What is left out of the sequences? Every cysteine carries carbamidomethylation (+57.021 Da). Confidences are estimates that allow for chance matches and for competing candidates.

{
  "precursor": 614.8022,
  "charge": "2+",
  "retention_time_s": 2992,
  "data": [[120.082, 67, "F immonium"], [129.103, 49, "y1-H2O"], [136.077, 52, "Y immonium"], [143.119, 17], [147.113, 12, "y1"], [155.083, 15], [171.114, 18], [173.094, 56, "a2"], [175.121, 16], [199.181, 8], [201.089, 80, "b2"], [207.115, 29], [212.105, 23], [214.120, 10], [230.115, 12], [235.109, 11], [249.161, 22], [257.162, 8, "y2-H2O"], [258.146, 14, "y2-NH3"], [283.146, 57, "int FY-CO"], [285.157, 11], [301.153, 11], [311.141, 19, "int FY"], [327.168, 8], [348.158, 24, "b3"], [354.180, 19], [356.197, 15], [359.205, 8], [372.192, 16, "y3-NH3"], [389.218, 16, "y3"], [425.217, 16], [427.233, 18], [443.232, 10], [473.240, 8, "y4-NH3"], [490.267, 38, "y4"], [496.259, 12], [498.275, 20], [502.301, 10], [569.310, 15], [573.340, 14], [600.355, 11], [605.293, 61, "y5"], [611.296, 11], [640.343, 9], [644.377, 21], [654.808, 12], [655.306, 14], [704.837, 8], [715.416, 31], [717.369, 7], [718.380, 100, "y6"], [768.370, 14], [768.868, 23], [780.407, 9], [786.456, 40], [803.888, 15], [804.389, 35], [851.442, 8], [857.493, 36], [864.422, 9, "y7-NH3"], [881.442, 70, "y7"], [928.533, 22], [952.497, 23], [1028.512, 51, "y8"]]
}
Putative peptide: AEFYLDTNQK
P(correct): 99%
Modifications: none
Monoisotopic mass: 1227.5772 Da
Precursor mass error: +10.3 ppm
Cleavages seen: 7 of 9
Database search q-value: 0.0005
Residues the ladder does not order: A1-E2, N8-Q9

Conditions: Enzymatic digestion was performed using trypsin. Recorded with HCD fragmentation (instrument: Orbitrap Fusion Lumos).